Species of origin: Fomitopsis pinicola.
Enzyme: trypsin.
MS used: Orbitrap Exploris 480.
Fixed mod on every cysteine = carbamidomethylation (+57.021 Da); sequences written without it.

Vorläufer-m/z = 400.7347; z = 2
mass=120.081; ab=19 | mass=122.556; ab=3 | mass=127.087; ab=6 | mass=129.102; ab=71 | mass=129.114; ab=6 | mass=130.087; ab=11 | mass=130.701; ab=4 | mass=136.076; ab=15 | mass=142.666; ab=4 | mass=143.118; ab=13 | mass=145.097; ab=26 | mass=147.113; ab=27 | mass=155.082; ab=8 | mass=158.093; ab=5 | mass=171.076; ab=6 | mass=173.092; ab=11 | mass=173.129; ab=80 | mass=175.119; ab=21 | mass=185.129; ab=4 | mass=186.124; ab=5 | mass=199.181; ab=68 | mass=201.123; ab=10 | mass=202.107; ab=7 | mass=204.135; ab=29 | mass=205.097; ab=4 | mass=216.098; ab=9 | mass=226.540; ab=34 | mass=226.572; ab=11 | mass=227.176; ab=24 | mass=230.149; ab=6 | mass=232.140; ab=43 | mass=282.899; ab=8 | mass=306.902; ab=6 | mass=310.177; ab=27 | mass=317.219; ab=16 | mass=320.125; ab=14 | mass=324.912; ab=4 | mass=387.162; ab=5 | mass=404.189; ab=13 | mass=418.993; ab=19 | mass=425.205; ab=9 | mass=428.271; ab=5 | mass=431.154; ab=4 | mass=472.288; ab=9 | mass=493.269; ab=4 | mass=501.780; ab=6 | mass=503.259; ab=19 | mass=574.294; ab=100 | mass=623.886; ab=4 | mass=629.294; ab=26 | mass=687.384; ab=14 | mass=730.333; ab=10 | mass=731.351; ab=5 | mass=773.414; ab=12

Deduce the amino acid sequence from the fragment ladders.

Precursor record: m/z 400.7347 | charge 2+ | neutral mass 799.455 Da.

Take water plus a proton (19.018) as the start and read the y series from the C-terminus:
y1 175.119: +156.101 = R
y2 232.140: +57.021 = G
y4 404.189: +172.049 = maybe D + G; order not shown
y5 503.259: +99.070 = V
y6 574.294: +71.035 = A
y7 687.384: +113.090 = L/I
Last y ion to MH+: 113.08 = L/I

Reading, N- to C-terminus: LLAV[172.049]GR (unresolved stretches are given as masses). L = Leu or Ile.

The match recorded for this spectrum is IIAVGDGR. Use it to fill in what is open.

172.049 = GD (calculated 172.048)
Calculated mass 799.455 Da; observed 799.455 Da.

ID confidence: 99%
Assigned peaks: {"574.294": "y6", "199.181": "a2", "232.140": "y2", "227.176": "b2", "175.119": "y1", "503.259": "y5", "687.384": "y7", "404.189": "y4", "129.114": "imm R", "387.162": "y4-NH3", "158.093": "y1-NH3"}